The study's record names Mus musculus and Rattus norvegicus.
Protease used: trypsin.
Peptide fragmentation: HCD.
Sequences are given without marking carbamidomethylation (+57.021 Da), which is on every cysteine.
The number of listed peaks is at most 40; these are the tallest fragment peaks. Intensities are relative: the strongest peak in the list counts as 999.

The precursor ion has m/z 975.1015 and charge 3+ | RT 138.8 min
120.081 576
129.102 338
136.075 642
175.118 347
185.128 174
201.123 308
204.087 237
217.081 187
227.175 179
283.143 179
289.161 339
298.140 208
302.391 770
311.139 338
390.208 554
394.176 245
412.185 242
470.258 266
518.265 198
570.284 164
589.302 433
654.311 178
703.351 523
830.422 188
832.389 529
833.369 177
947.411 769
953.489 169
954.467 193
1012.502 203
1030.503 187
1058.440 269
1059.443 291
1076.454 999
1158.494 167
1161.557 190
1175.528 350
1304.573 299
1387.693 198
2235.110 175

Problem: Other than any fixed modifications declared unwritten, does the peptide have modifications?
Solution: No modifications to list.

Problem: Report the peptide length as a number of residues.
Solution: 25 residues in total.

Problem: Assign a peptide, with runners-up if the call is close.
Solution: YFTLFMNLLNDCSEVEDENAQTGGR (prob. 0.99)

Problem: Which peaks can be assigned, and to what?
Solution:
| m/z | ion |
|---|---|
| 1076.454 | y10 |
| 947.411 | y9 |
| 136.075 | Imm-Y |
| 120.081 | Imm-F |
| 390.208 | y4 |
| 832.389 | y8 |
| 703.351 | y7 |
| 589.302 | y6 |
| 1175.528 | y11 |
| 175.118 | y1 |
| 289.161 | y3 |
| 311.139 | b2 |
| 1304.573 | y12 |
| 1059.443 | y10-NH3 |
| 1058.440 | y10-H2O |
| 394.176 | b3-H2O |
| 412.185 | b3 |
| 1012.502 | b8-H2O |
| 518.265 | y5 |
| 1030.503 | b8 |
| 217.081 | int SE |
| 283.143 | a2 |
| 227.175 | int LL |
| 1158.494 | y11-NH3 |

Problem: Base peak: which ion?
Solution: The signal at m/z 1076.454 is annotated y10: the last 10 residues (EDENAQTGGR), charge 1+.

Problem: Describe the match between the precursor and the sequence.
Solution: Calculated m/z 975.1006 implies an error of +0.9 ppm.